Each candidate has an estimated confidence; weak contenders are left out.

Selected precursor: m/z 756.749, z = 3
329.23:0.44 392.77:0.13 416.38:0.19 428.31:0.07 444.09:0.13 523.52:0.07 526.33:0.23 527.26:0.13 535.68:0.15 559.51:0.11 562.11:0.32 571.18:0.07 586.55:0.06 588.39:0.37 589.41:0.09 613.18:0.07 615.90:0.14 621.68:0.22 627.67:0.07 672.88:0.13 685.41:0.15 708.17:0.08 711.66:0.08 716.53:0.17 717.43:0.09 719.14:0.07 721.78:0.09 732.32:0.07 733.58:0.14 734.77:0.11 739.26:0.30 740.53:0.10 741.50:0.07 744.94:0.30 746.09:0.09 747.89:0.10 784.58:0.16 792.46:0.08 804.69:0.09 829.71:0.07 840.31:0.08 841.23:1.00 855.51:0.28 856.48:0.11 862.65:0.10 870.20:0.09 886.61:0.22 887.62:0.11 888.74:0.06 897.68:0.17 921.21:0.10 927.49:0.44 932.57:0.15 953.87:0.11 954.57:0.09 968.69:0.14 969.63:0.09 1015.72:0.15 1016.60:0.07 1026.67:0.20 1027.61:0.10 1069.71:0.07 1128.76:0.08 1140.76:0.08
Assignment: [Carbamidomethyl]-REVENVAITALEGLKGDLAGR, 55%; REVE[Carbamidomethyl]NVAITALEGLKGDLAGR, 15%; RE[Carbamidomethyl]VENVAITALEGLKGDLAGR, 15%
Positional isomers that this scan does not fully resolve.
Taxon: Mus musculus | Observed mass: 2267.225 Da
Peak labels, assuming the first: y4 at 416.38, y6 at 588.39, y7 at 716.53, y8 at 829.71, y9 at 886.61, y9 2+ at 444.09, y10 at 1015.72, y11 at 1128.76, y16 2+ at 792.46, b5 at 685.41, b6 at 784.58, b6 2+ at 392.77, b7 at 855.51, b8 at 968.69, b9 at 1069.71, b9 2+ at 535.68, b10 at 1140.76, b10 2+ at 571.18, b11 2+ at 627.67, b15 2+ at 841.23, b17 2+ at 927.49, b10-H2O 2+ at 562.11, b13-H2O 2+ at 711.66, y6 M+1 at 589.41, y7 M+1 at 717.43, b7 M+1 at 856.48, y9 M+1 at 887.62, b8 M+1 at 969.63, y10 M+1 at 1016.60

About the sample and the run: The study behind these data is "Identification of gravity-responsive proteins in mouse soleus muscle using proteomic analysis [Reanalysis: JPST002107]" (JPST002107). The specimen is from Mus musculus. Digestion was done with trypsin. The mass spectrometer used was LTQ Orbitrap Elite, with CID as the fragmentation method. Fragment m/z values are accurate only to about 0.5.